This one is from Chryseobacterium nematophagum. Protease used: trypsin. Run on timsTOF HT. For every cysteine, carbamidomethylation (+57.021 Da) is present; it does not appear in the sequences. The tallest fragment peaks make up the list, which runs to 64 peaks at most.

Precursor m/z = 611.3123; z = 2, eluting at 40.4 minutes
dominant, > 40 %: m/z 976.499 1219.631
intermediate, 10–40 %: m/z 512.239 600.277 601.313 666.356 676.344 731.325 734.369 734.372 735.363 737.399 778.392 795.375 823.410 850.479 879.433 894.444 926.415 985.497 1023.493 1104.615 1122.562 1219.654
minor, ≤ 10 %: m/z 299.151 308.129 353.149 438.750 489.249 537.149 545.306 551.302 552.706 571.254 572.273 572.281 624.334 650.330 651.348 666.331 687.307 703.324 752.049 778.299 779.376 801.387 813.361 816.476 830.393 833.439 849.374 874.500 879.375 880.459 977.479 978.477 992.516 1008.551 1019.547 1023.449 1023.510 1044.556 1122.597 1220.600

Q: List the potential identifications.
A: VVEAFMQEIR
Posterior probability: 0.90

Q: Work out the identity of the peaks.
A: y4 at 545.306, y5 at 676.344, y6 at 823.410, y7 at 894.444, y8 at 1023.493, y9 at 1122.562